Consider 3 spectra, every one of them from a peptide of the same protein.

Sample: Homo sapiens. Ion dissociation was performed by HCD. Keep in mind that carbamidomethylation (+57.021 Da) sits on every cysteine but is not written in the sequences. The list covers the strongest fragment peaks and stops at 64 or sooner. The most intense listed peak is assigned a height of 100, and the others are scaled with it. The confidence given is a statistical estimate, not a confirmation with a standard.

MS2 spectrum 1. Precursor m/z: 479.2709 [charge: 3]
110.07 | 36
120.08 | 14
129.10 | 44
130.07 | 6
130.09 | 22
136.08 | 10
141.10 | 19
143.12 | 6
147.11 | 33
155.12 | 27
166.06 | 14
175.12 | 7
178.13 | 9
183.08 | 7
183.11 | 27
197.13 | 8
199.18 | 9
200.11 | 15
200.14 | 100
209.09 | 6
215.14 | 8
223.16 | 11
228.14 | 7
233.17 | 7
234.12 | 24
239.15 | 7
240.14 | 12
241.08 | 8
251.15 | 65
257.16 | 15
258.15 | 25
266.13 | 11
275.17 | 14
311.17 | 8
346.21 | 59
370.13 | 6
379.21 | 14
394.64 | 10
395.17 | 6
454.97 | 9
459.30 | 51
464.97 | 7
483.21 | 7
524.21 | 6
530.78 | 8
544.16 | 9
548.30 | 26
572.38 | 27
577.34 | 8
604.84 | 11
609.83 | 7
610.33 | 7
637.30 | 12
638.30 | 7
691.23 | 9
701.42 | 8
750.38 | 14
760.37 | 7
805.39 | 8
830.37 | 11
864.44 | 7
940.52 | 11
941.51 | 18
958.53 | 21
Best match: NILHQEELIAQK
Chance of being right: 99%
Marked peaks: immonium H 110.07; y1-H2O 129.10; y1-NH3 130.09; y1 147.11; internal-AQ 200.11; a2 200.14; internal-LH-CO 223.16; b2 228.14; internal-LH 251.15; y2-H2O 257.16; y2-NH3 258.15; internal-HQ 266.13; y2 275.17; y3 346.21; internal-LHQ 379.21; internal-HQE 395.17; y4 459.30; internal-HQEE 524.21; y9++ 548.30; y5 572.38; y10++ 604.84; y6 701.42; y8-H2O 940.52; y8-NH3 941.51; y8 958.53

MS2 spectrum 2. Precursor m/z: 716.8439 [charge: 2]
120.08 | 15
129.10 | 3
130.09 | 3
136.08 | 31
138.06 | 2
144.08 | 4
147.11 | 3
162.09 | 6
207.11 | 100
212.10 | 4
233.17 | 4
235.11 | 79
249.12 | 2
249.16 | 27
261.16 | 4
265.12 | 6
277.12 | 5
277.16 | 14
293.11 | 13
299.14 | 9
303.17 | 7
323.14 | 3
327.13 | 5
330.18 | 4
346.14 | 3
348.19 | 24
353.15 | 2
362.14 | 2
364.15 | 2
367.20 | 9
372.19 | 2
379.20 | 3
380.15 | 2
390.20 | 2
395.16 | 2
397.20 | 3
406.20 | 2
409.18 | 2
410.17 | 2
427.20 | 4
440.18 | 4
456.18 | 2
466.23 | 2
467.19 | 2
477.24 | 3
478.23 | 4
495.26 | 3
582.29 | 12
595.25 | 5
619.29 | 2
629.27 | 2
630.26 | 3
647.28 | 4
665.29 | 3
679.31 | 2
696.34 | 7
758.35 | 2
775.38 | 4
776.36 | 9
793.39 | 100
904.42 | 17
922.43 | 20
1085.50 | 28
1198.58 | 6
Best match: SFLYEPNSQGYK
Chance of being right: 99%
Marked peaks: immonium F 120.08; y1-H2O 129.10; y1-NH3 130.09; immonium Y 136.08; y1 147.11; a2 207.11; internal-PN 212.10; internal-FL-CO 233.17; b2 235.11; internal-LY-CO 249.16; internal-FL 261.16; internal-YE-CO 265.12; internal-LY 277.16; internal-YE 293.11; internal-PNS 299.14; b3-H2O 330.18; b3 348.19; y3 367.20; y7++ 397.20; internal-LYE 406.20; internal-PNSQ 427.20; y4-H2O 477.24; y4-NH3 478.23; y4 495.26; y5 582.29; internal-PNSQGY 647.28; y6-NH3 679.31; y6 696.34; y7-H2O 775.38; y7-NH3 776.36; y7 793.39; y8-H2O 904.42; y8 922.43; y9 1085.50; y10 1198.58

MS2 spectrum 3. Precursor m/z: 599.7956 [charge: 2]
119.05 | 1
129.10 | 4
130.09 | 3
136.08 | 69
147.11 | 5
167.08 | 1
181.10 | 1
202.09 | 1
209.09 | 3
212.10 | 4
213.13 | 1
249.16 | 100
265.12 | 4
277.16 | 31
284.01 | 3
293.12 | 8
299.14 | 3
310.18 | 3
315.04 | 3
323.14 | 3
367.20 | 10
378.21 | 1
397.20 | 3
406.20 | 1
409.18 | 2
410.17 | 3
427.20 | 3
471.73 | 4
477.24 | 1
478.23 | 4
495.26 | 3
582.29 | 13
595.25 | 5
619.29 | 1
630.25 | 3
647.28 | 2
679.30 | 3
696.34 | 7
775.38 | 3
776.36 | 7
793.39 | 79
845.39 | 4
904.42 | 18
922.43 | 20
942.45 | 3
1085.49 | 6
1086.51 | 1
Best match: LYEPNSQGYK
Chance of being right: 99%
Marked peaks: y1-H2O 129.10; y1-NH3 130.09; immonium Y 136.08; y1 147.11; internal-NS 202.09; internal-PN 212.10; a2 249.16; internal-YE-CO 265.12; b2 277.16; internal-YE 293.12; internal-PNS 299.14; y2 310.18; y3 367.20; a3 378.21; y7++ 397.20; b3 406.20; internal-PNSQ 427.20; y4-H2O 477.24; y4-NH3 478.23; y4 495.26; y5 582.29; internal-PNSQGY 647.28; y6-NH3 679.30; y6 696.34; y7-H2O 775.38; y7-NH3 776.36; y7 793.39; y8-H2O 904.42; y8 922.43; y9 1085.49

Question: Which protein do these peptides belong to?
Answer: SURP and G-patch domain-containing protein 1 (SUGP1, Q8IWZ8).

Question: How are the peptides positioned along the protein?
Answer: NILHQEELIAQK (31-42), SFLYEPNSQGYK (296-307), LYEPNSQGYK (298-307).

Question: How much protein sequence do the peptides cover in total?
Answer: That is 24 of 645 residues, so 4%.